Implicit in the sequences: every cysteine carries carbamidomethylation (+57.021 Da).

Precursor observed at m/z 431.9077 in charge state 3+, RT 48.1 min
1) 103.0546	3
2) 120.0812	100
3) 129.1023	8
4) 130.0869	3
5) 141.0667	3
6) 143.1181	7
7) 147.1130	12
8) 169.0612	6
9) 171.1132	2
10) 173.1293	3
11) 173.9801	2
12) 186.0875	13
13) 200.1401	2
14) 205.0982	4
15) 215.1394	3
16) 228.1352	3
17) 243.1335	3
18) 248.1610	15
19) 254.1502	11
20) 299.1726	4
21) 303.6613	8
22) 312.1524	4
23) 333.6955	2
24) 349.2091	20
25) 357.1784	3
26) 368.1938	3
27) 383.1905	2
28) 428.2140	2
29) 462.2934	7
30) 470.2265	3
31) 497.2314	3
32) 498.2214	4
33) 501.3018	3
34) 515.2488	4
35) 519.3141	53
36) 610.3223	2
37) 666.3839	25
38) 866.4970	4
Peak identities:
y1 147.1130
y2 248.1610
y3 349.2091
y4 462.2934
y5 519.3141
y6 666.3839
y6(2+) 333.6955
y8 866.4970
b2 186.0875
b3 299.1726
b4 428.2140
b5 515.2488
y1-H2O 129.1023
y1-NH3 130.0869
y5-H2O 501.3018
b2-NH3 169.0612
b5-H2O 497.2314
b5-NH3 498.2214
b6-H2O 610.3223
internal-GL-CO 143.1181
internal-GL 171.1132
internal-NL-CO 200.1401
internal-FG 205.0982
internal-LT 215.1394
internal-NL 228.1352
internal-LE 243.1335
internal-NLE 357.1784
imm. F 120.0812
Interpretation: ANLESLFGLTTK
Chance of being right: 99%
Modified residues: none
Molecular formula: C58H96N14O19
Theoretical neutral mass: 1292.6976 Da
Matched intensity: 88%
Measured neutral mass: 1292.701 Da

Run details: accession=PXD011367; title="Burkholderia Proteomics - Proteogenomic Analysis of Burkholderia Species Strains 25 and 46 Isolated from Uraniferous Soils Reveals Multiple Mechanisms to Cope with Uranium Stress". Organism(s): Burkholderia sp. H5.7(2011). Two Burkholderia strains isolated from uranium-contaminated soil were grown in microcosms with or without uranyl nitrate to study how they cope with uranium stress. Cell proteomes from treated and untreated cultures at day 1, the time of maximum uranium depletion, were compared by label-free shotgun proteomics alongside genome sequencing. Sample details: strain: SRS-46; genome: SAMN08567954; material: cells; treatment: untreated (no uranium); dose: 0 µM uranium; time: 1 day; medium: 4 M medium with 0.04% yeast extract. Proteins were cut into peptides with trypsin. Source instrument: Q Exactive.